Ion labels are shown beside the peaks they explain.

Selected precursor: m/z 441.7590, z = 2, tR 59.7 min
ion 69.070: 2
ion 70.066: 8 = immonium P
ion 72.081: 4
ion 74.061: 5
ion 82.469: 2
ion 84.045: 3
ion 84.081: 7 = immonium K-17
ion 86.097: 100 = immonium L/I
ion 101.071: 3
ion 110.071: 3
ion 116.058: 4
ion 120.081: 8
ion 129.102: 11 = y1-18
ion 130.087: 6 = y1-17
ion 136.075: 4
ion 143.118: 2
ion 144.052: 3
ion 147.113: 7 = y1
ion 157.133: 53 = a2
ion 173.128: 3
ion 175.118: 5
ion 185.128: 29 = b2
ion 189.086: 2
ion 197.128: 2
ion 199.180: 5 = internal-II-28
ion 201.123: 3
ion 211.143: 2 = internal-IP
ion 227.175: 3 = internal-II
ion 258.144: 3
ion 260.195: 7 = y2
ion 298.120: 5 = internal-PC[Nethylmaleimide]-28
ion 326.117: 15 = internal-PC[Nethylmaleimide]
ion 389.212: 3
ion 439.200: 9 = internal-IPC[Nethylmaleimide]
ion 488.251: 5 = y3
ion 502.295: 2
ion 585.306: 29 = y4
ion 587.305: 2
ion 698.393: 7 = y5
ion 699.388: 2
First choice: AIIPC[Nethylmaleimide]IK
Probability: 65%
Could also be: AILPC[Nethylmaleimide]IK [30%]
Precursor neutral mass: 881.503 Da

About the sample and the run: Species: Rattus norvegicus. Sample conditions: material: cardiac mitochondria; treatment: ex vivo ischemia-reperfusion; medium: hyperglycemic Krebs-Henseleit buffer. The protease here was trypsin. The spectra were recorded on Q Exactive HF.